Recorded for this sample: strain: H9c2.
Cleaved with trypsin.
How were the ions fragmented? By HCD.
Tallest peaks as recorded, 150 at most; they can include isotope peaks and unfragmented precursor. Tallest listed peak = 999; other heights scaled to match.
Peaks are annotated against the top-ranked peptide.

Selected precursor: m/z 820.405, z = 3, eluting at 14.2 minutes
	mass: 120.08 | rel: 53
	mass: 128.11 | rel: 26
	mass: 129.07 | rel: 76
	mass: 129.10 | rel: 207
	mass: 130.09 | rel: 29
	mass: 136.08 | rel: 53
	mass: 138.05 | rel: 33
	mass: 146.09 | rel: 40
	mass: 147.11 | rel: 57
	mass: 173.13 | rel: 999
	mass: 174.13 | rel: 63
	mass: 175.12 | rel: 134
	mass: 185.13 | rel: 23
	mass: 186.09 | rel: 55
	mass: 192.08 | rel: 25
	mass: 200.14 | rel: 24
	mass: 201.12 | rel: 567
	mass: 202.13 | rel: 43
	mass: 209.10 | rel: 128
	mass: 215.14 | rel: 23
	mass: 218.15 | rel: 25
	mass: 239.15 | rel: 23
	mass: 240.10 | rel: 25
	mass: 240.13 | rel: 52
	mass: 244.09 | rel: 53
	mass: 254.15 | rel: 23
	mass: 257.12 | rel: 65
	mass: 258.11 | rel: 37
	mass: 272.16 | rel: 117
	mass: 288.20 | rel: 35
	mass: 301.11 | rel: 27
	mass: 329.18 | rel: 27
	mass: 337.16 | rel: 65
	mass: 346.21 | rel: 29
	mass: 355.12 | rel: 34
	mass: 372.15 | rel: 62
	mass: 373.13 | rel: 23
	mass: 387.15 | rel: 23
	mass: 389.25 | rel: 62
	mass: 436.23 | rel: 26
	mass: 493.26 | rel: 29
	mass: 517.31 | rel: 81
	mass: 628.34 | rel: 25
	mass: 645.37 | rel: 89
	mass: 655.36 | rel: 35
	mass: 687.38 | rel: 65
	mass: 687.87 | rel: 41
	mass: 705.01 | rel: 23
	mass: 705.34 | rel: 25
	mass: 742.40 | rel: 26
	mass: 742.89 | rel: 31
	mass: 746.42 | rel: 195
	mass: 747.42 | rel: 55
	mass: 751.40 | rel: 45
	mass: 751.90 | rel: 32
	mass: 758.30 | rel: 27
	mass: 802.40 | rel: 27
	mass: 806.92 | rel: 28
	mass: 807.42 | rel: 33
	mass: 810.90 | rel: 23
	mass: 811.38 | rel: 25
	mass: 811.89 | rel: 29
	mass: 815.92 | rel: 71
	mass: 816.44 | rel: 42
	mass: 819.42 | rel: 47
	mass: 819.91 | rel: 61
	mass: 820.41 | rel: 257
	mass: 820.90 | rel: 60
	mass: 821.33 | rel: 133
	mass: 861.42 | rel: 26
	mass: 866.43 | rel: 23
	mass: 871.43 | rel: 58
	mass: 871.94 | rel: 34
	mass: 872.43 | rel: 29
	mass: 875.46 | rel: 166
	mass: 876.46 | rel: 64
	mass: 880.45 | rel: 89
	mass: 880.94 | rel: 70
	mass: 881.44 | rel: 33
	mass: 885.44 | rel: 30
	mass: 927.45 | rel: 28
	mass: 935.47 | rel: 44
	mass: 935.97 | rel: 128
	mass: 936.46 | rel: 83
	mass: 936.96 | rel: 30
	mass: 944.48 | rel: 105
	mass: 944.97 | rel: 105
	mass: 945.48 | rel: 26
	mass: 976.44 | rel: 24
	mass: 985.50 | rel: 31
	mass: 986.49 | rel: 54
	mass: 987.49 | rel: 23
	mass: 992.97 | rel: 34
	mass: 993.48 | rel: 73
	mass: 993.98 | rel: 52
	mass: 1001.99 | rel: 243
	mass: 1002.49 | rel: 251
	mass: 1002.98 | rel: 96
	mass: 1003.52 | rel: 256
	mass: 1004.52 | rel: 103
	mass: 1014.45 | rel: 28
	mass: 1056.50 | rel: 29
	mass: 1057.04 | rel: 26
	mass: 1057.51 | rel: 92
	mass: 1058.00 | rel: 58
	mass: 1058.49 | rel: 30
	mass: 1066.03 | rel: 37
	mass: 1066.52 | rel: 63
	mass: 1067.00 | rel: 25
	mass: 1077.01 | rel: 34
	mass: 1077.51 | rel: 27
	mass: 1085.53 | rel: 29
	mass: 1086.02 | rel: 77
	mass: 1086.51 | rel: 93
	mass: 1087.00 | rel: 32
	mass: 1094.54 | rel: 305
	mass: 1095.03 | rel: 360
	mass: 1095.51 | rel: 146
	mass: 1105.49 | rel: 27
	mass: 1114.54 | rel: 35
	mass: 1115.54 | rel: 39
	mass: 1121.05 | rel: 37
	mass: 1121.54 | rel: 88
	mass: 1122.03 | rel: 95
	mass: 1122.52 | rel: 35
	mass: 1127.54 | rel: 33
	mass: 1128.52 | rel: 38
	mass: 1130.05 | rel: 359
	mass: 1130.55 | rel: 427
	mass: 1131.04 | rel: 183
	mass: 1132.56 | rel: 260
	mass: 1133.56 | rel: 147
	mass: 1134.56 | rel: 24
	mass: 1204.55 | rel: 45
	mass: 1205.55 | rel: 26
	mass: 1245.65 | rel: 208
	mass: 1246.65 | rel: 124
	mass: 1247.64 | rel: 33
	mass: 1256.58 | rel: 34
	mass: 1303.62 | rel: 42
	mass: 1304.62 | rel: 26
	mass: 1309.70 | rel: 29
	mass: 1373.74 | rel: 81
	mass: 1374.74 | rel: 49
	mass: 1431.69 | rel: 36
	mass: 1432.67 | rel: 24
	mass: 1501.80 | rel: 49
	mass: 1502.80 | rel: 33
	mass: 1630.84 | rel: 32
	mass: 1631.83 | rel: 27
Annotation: 175.12 is y(1) | 288.20 is y(2) | 389.25 is y(3) | 517.31 is y(4) | 645.37 is y(5) | 746.42 is y(6) | 875.46 is y(7) | 1003.52 is y(8) | 1132.56 is y(9) | 1245.65 is y(10) | 1373.74 is y(11) | 687.38 is y(11) 2+ | 1501.80 is y(12) | 751.40 is y(12) 2+ | 1630.84 is y(13) | 815.92 is y(13) 2+ | 880.45 is y(14) 2+ | 944.48 is y(15) 2+ | 1001.99 is y(16) 2+ | 1066.03 is y(17) 2+ | 1094.54 is y(18) 2+ | 1130.05 is y(19) 2+ | 201.12 is b(2) | 272.16 is b(3) | 329.18 is b(4) | 1086.51 is b(19) 2+ | 628.34 is y(5)-NH3 | 985.50 is y(8)-H2O | 986.49 is y(8)-NH3 | 493.26 is y(8)-H2O 2+ | 1115.54 is y(9)-NH3 | 742.40 is y(12)-H2O 2+ | 742.89 is y(12)-NH3 2+ | 806.92 is y(13)-H2O 2+ | 807.42 is y(13)-NH3 2+ | 871.43 is y(14)-H2O 2+ | 935.47 is y(15)-H2O 2+ | 935.97 is y(15)-NH3 2+ | 992.97 is y(16)-H2O 2+ | 993.48 is y(16)-NH3 2+ | 1057.51 is y(17)-NH3 2+ | 1085.53 is y(18)-H2O 2+ | 1086.02 is y(18)-NH3 2+ | 1121.54 is y(19)-NH3 2+ | 254.15 is b(3)-H2O | 173.13 is a(2) | 820.41 is parent 3+ | 129.07 is int(AG) | 185.13 is int(LA) | 186.09 is int(GQ) | 215.14 is int(TL) | 244.09 is int(QD) | 257.12 is int(QQ) | 301.11 is int(GQD) | 355.12 is int(DQE-H2O) | 372.15 is int(QDQ) | 373.13 is int(DQE) | 174.13 is a(2) iso1 | 202.13 is b(2) iso1 | 747.42 is y(6) iso1 | 751.90 is y(12) 2+ iso1 | 871.94 is y(14)-H2O 2+ iso1 | 876.46 is y(7) iso1 | 880.94 is y(14) 2+ iso1 | 881.44 is y(14) 2+ iso2 | 936.46 is y(15)-NH3 2+ iso1 | 936.96 is y(15)-NH3 2+ iso2 | 944.97 is y(15) 2+ iso1 | 945.48 is y(15) 2+ iso2 | 987.49 is y(8)-NH3 iso1 | 993.98 is y(16)-NH3 2+ iso1 | 1002.49 is y(16) 2+ iso1 | 1002.98 is y(16) 2+ iso2 | 1004.52 is y(8) iso1 | 1058.00 is y(17)-NH3 2+ iso1 | 1087.00 is b(19) 2+ iso1 | 1122.03 is y(19)-NH3 2+ iso1 | 1130.55 is y(19) 2+ iso1 | 1133.56 is y(9) iso1 | 1134.56 is y(9) iso2 | 1246.65 is y(10) iso1 | 1247.64 is y(10) iso2 | 1374.74 is y(11) iso1 | 1502.80 is y(12) iso1 | 1631.83 is y(13) iso1
Proposed sequence: SLAGQDQEEQKLEQETQQTLR
Conf.: 99%
Competing matches: none found
Monoisotopic mass: 2458.1936 Da
Share of listed intensity explained: 73%
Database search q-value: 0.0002
Measured neutral mass: 2458.193 Da